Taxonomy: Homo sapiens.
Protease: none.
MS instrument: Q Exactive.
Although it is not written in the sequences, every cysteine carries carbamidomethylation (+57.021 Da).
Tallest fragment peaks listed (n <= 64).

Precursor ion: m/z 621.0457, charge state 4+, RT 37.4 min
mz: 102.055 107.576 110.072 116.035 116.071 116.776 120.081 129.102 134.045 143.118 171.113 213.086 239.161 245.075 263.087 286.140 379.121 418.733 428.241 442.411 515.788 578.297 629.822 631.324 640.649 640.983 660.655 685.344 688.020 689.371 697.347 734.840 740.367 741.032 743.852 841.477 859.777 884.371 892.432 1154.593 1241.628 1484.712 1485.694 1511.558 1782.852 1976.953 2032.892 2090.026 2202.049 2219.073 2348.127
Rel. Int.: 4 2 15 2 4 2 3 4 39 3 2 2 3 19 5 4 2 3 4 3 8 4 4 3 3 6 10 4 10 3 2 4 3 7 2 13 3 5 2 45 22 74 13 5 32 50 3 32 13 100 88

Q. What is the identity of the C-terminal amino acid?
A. Aspartate, D.

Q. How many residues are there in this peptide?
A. 22 residues in total.

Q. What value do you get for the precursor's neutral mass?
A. The expression (m/z − 1.00728) × 4 evaluates to 2480.154 Da.

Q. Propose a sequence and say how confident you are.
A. RSLDRNLPSDSQDLGQHGLEED (0.99)

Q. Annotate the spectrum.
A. {"102.055": "Imm-E", "110.072": "Imm-H", "116.035": "y1-H2O", "134.045": "y1", "143.118": "LG-CO internal", "171.113": "LG internal", "245.075": "y2-H2O", "263.087": "y2", "286.140": "DLG internal", "428.241": "b7++", "640.649": "b17+++", "640.983": "b17+++ iso1", "685.344": "b12++", "697.347": "b19+++", "740.367": "b20+++", "884.371": "y8", "1154.593": "b10", "1241.628": "b11", "1484.712": "b13", "1782.852": "b16", "1976.953": "b18", "2090.026": "b19", "2202.049": "b20-NH3", "2219.073": "b20", "2348.127": "b21"}

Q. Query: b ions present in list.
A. b7, b10, b11, b12, b13, b16, b17, b18, b19, b20 and b21.

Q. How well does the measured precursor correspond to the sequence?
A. With a calculated m/z of 621.0455, the error comes to +0.4 ppm.